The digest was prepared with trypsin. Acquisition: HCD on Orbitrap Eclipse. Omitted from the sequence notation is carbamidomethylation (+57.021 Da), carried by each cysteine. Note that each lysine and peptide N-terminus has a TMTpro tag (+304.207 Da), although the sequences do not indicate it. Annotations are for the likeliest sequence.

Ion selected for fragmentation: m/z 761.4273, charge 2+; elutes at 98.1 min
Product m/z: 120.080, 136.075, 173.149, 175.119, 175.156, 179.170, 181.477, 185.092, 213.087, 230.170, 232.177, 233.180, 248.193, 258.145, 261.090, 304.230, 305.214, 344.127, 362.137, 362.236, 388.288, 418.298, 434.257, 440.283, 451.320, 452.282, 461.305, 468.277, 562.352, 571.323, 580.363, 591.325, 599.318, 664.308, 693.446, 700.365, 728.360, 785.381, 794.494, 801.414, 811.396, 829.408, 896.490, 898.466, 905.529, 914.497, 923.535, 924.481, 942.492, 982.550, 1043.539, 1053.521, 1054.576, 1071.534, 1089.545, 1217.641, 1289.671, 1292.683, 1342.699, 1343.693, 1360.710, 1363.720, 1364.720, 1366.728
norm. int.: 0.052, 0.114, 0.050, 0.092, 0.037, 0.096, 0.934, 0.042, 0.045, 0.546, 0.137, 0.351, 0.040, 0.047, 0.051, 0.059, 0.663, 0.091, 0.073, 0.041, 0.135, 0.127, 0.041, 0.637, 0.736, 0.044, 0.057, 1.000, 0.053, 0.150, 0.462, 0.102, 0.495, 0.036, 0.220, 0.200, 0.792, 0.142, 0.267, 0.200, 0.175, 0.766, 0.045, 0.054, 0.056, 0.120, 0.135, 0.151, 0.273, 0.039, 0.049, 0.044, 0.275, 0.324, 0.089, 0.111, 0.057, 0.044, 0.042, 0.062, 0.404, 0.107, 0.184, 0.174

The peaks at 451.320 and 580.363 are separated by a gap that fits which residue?
Here the gap is 129.043, a match for glutamate (E) with its residue mass of 129.043.

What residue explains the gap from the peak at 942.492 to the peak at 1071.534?
Subtraction gives 129.042, which matches the residue mass of glutamate (E) (129.043).

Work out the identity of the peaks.
m/z 451.320: y1+ +K
m/z 580.363: y2+ +E
m/z 693.446: y3+ +I
m/z 794.494: y4+ +T
m/z 923.535: y5+ +E
m/z 1054.576: y6+ +M
m/z 468.277: b1+ +Y
m/z 599.318: b2+ +M
m/z 728.360: b3+ +E
m/z 829.408: b4+ +T
m/z 942.492: b5+ +I
m/z 1071.534: b6+ +E
m/z 562.352: y2-H2O+
m/z 905.529: y5-H2O+
m/z 811.396: b4-H2O+
m/z 924.481: b5-H2O+
m/z 1053.521: b6-H2O+
m/z 440.283: a1+
m/z 571.323: a2+
m/z 700.365: a3+
m/z 801.414: a4+
m/z 914.497: a5+
m/z 1043.539: a6+
m/z 261.090: internal ME
m/z 344.127: internal MET-H2O
m/z 362.137: internal MET
m/z 136.075: Imm-Y
m/z 305.214: tag ion

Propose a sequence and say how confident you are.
{"YMETIEK": 0.99}

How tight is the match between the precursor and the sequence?
Error in ppm: -0.3 (calculated m/z 761.4276).

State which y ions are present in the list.
y1, y2, y3, y4, y5 and y6.

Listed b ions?
b1, b2, b3, b4, b5 and b6.

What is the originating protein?
Protein phosphatase 1 regulatory subunit 21 (PPP1R21, Q6ZMI0, Homo sapiens), residues 165 to 171 (not unique: other genes encoding it, 1).